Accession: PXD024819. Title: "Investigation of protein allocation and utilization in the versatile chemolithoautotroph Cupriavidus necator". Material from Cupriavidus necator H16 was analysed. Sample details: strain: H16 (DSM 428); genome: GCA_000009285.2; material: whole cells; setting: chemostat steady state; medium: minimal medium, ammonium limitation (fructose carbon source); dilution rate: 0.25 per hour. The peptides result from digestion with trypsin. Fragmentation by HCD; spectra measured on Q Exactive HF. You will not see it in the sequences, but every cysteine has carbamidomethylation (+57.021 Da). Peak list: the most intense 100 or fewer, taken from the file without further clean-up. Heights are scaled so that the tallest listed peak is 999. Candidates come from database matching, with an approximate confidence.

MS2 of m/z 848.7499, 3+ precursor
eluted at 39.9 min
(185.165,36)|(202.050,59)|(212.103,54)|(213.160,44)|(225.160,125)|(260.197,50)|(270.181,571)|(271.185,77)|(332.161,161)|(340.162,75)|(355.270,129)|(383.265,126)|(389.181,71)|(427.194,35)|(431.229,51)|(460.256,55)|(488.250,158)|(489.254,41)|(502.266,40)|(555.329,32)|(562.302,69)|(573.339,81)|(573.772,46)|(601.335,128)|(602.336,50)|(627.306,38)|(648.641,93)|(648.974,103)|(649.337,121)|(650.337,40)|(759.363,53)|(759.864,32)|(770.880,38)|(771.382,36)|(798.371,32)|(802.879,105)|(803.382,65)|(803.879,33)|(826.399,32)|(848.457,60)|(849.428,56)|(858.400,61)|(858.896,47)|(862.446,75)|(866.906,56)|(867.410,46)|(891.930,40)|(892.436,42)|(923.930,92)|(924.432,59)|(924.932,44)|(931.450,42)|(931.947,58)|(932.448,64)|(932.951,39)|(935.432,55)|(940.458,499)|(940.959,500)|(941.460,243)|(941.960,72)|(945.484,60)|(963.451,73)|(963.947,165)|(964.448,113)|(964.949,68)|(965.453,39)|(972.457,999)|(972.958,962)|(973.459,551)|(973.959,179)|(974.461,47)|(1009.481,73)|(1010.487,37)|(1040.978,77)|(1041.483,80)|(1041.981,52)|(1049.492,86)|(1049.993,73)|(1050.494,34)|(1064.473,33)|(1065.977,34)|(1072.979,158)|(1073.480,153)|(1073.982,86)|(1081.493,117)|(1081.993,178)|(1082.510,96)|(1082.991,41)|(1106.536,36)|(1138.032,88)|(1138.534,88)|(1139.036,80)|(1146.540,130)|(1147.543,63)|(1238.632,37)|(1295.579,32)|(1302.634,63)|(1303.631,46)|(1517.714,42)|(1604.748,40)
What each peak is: {"185.165": "internal-VL-CO", "212.103": "internal-PN", "213.160": "internal-VL", "260.197": "y2+", "270.181": "b3+", "271.185": "b3+ isotope", "332.161": "internal-LW(diox)", "340.162": "internal-PNQ", "355.270": "a4+", "383.265": "b4+", "427.194": "internal-PNQS", "431.229": "y4-NH3+", "488.250": "y5-NH3+", "489.254": "y5-NH3+ isotope", "562.302": "y6+", "573.339": "a5+", "573.772": "y11++", "601.335": "b5+", "602.336": "b5+ isotope", "649.337": "y7+", "650.337": "y7+ isotope", "759.363": "y15++", "759.864": "y15++ isotope", "770.880": "y16-CH4SO++", "771.382": "y16-CH4SO++ isotope", "802.879": "y16++", "803.382": "y16++ isotope", "803.879": "y16++ 2nd isotope", "858.400": "y17-NH3++", "858.896": "y17-NH3++ isotope", "862.446": "y9+", "866.906": "y17++", "867.410": "y17++ isotope", "891.930": "y18-CH4SO++", "892.436": "y18-CH4SO++ isotope", "923.930": "y18++", "924.432": "y18++ isotope", "924.932": "y18++ 2nd isotope", "940.458": "y19-CH4SO++", "940.959": "y19-CH4SO++ isotope", "941.460": "y19-CH4SO++ 2nd isotope", "941.960": "y19-CH4SO++ 3rd isotope", "945.484": "y10-CH4SO+", "963.451": "y19-H2O++", "963.947": "y19-NH3++", "964.448": "y19-NH3++ isotope", "964.949": "y19-NH3++ 2nd isotope", "965.453": "y19-NH3++ 3rd isotope", "972.457": "y19++", "972.958": "y19++ isotope", "973.459": "y19++ 2nd isotope", "973.959": "y19++ 3rd isotope", "1009.481": "y10+", "1010.487": "y10+ isotope", "1049.492": "y20-CH4SO++", "1049.993": "y20-CH4SO++ isotope", "1050.494": "y20-CH4SO++ 2nd isotope", "1072.979": "y20-NH3++", "1073.480": "y20-NH3++ isotope", "1073.982": "y20-NH3++ 2nd isotope", "1081.493": "y20++", "1081.993": "y20++ isotope", "1138.032": "y21++", "1138.534": "y21++ isotope", "1139.036": "y21++ 2nd isotope", "1146.540": "y11+", "1147.543": "y11+ isotope", "1238.632": "y13-CH4SO+", "1302.634": "y13+", "1303.631": "y13+ isotope", "1517.714": "y15+", "1604.748": "y16+"}
Top candidate: LGVLW(diox)PNQSSQGVHM(ox)NVSGGGMLK
Estimated probability: 0.90
Other candidates: nothing close
Molecular formula: C108H174N32O35S2
Error: +0.7 ppm
Backbone bonds with an ion: 14 of 23
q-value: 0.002
Protein's organism: Cupriavidus necator
Neutral mass: 2543.228 Da
Order taken from the database: L1-V3, S10-Q11, G12-V13, N16-V17, G19-M22, L23-K24